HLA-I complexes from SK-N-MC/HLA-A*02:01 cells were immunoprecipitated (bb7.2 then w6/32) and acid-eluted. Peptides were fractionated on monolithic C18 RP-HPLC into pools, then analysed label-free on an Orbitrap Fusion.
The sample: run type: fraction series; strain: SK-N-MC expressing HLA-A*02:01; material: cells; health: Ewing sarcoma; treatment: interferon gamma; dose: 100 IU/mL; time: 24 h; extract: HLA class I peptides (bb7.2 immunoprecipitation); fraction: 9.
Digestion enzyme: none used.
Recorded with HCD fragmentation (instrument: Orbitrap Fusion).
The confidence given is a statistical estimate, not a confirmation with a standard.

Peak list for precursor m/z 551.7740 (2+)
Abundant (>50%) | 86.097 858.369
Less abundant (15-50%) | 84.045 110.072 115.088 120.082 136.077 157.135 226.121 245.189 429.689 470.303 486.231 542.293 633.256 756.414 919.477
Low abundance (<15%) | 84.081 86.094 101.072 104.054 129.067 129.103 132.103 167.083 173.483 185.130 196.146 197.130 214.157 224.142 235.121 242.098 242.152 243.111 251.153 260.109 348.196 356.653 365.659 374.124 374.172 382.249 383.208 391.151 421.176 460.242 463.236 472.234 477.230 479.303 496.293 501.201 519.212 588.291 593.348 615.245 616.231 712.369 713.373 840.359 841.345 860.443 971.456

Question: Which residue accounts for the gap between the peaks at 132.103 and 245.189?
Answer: The step is 113.086; leucine or isoleucine (L/I) has residue mass 113.084 and matches it.

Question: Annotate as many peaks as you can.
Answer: y_1 132.103 | y_2 245.189 | y_4 470.303 | b_2 260.109 | b_3 391.151 | b_4 519.212 | b_5 633.256 | b_7 858.369 | b_8 971.456 | b_2-18 242.098 | b_3-17 374.124 | b_4-18 501.201 | b_5-18 615.245 | b_5-17 616.231 | b_7-18 840.359 | b_7-17 841.345 | a_1 101.072 | Imm-Q-17 84.045 | Imm-L/I 86.097 | Imm-M 104.054

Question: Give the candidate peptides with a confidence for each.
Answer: QMMQNPQIL
Confidence in the match: firm, 99%
Further peaks fit a co-eluting peptide: ALYYNPHLL, charge 2, m/z 552.30; its peaks: b_2 185.130 | b_3 348.196 | y_3 382.249 | y_4 479.303 | y_5 593.348 | y_6 756.414 | y_7 919.477